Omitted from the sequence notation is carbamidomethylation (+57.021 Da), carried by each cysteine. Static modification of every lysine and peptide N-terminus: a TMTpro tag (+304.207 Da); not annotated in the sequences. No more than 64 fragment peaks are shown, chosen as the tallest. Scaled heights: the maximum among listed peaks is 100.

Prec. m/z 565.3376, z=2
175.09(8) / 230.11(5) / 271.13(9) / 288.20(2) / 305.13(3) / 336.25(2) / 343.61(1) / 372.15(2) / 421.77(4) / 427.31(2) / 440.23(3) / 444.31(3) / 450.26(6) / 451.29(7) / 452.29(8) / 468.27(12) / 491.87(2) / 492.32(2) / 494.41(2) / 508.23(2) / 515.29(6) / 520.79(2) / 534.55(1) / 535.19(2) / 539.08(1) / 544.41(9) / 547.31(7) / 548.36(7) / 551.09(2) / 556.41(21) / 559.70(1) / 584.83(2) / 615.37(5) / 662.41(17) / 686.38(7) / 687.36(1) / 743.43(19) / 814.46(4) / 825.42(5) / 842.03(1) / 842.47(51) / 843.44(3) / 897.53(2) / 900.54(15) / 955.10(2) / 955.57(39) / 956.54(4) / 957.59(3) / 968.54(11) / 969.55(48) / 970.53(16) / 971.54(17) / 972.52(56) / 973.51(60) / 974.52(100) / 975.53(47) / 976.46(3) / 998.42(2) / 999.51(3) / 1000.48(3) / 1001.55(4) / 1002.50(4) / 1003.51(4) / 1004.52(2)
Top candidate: YFAGVIR
Match probability: 0.65
Also possible: YFAGVLR 0.30
Observed mass: 1128.661 Da
Fragment assignments (best match): 175.09 y1, 288.20 y2, 444.31 y4, 515.29 y5, 662.41 y6, 468.27 b1, 615.37 b2, 686.38 b3, 743.43 b4, 842.47 b5, 955.57 b6, 271.13 y2-NH3, 825.42 b5-NH3, 440.23 a1, 814.46 a5, 556.41 precursor-H2O++, 687.36 b3 M+1, 843.44 b5 M+1, 956.54 b6 M+1

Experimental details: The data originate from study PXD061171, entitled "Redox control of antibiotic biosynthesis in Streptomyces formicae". Sample species: Streptomyces formicae. Sample conditions: material: whole-cell biomass; medium: SFM agar; time: 5 days growth. Protein digestion was performed with trypsin. Instrument: Orbitrap Eclipse, CID. Fragment masses are of low resolution, good to about 0.5 m/z.